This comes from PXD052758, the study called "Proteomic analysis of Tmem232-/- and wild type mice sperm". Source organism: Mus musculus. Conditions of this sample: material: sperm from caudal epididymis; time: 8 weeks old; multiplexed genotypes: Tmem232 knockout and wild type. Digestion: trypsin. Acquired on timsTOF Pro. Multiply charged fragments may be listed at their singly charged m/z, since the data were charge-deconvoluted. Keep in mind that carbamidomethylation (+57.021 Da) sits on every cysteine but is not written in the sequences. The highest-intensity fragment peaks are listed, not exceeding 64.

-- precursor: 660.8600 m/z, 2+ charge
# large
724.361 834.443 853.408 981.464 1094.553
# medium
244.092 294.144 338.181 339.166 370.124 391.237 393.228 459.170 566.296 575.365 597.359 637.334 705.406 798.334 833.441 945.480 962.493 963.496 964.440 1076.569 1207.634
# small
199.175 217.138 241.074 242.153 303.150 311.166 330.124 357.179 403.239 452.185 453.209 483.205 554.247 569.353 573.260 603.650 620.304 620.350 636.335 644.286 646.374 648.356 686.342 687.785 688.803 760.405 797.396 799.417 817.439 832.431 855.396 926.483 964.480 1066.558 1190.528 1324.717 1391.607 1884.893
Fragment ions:
ion	m/z
y2 +YR	338.181
y3 +D	453.209
y4 +L	566.296
y5 +A	637.334
y6 +S	724.361
y7 +E	853.408
y8 +Q	981.464
y9 +I	1094.553
y10 +I	1207.634
b5	597.359
y5-NH3	620.304
y8-NH3	964.440
internal-IQ	242.153
Sequence: IIIQESALDYR
Reliability: very strong
Chemical formula: C59H97N15O19; Calculated monoisotopic mass: 1319.7085 Da; Error: -2.3 ppm; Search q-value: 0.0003; From protein: Golgi apparatus protein 1 (Glg1, Q61543); Location: 986-996; Species: Mus musculus; Observed mass: 1319.705 Da; Order not shown by the fragments: Y10-R11